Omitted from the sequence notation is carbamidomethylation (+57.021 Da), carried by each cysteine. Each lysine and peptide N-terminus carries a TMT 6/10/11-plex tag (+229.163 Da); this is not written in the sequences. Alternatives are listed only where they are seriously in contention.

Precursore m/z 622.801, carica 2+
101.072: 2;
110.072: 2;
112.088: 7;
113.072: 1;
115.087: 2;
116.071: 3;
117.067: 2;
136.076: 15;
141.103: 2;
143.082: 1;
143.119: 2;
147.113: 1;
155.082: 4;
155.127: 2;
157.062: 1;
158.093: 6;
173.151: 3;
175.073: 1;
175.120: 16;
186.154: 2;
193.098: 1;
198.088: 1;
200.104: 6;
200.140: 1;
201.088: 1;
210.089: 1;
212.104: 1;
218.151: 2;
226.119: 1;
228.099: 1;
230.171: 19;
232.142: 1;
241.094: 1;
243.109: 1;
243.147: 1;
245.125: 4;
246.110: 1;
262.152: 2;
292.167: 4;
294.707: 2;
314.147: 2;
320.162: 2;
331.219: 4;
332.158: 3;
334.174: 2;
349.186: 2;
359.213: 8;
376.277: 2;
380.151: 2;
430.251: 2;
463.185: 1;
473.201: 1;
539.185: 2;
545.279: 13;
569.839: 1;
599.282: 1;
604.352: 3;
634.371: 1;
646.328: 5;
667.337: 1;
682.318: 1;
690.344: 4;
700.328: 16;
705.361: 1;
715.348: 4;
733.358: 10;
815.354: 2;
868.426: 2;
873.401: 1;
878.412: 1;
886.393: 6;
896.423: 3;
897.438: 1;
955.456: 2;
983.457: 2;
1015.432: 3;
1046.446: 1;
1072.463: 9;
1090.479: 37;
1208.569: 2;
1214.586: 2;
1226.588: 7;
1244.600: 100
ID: EADTSYSSR
Estimated probability: 99%
Mods: only the fixed ones; Theoretical neutral mass: 1243.5883 Da; Backbone bonds with an ion: 8 of 8; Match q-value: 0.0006; Protein's organism: Cupriavidus necator; Termini: one end was not made by the enzyme; Residues whose order the peaks leave open: none
Fragment annotation: 175.120 [y1 +R] | 262.152 [y2 +S] | 349.186 [y3 +S] | 599.282 [y5 +SY] | 700.328 [y6 +T] | 815.354 [y7 +D] | 886.393 [y8 +A] | 359.213 [b1 +E] | 430.251 [b2 +A] | 545.279 [b3 +D] | 646.328 [b4 +T] | 733.358 [b5 +S] | 896.423 [b6 +Y] | 983.457 [b7 +S] | 158.093 [y1-NH3] | 245.125 [y2-NH3] | 332.158 [y3-NH3] | 682.318 [y6-H2O] | 715.348 [b5-H2O] | 878.412 [b6-H2O] | 331.219 [a1] | 705.361 [a5] | 868.426 [a6] | 955.456 [a7] | 1244.600 [precursor] | 112.088 [R-NH3 immonium] | 136.076 [Y immonium] | 230.171 [cleaved tag]

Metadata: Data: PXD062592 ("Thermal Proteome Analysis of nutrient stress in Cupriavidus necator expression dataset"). The sample derives from Cupriavidus necator H16. The sample: strain: H16; material: cells. The proteins underwent trypsin digestion. The experiment used Q Exactive as its mass spectrometer. Processing: isotope clusters collapsed and converted to charge 1; other peaks left as measured.